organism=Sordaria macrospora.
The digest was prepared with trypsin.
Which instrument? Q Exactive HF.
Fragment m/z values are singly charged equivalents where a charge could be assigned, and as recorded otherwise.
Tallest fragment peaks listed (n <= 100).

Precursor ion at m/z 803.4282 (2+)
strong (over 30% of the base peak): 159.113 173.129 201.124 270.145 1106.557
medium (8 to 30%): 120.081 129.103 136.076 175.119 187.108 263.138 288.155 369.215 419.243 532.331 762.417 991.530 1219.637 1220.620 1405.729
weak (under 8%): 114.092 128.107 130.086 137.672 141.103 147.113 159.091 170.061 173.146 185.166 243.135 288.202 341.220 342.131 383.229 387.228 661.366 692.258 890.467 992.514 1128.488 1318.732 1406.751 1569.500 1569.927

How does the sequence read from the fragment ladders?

Precursor neutral mass is 1604.842 Da (m/z 803.4282, charge state 2+).

y ladder, starting at 19.018 for water plus a proton, read from the C-terminus:
y1 175.119: +156.101 = R
y2 288.202: +113.083 = L/I
y3 419.243: +131.041 = M
y4 532.331: +113.088 = L/I
y5 661.366: +129.035 = E
y6 762.417: +101.051 = T
y7 890.467: +128.050 = Q
y8 991.530: +101.063 = T
y9 1106.557: +115.027 = D
y10 1219.637: +113.080 = L/I
y 1405.729: +186.092 = maybe W, or S + V; order not shown
Step from the last y ion to MH+: 200.12 = maybe L/I + S, or T + V; order not shown

b series read N-terminus first; origin at a proton (1.007):
b2 201.124: +200.117 = maybe L/I + S, or T + V; order not shown
b3 288.155: +87.031 = S
b4 387.228: +99.073 = V

These singly charged ions give only part of the sequence: [200.117]SVLDTQTELMLR. I and L are not distinguished.

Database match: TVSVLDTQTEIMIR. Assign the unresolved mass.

Gap 200.117 -> TV (200.116)
Total: 1604.844 Da calculated, 1604.842 Da from the precursor.

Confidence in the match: very strong
Peak labels: internal VS-CO = 159.113, a2 = 173.129, y1 = 175.119, internal VS = 187.108, b2 = 201.124, internal EI = 243.135, b3-H2O = 270.145, b3 = 288.155, y2 = 288.202, b4-H2O = 369.215, b4 = 387.228, y3 = 419.243, y4 = 532.331, y5 = 661.366, y6 = 762.417, y7 = 890.467, y8 = 991.530, y9 = 1106.557, y10 = 1219.637, y12 = 1405.729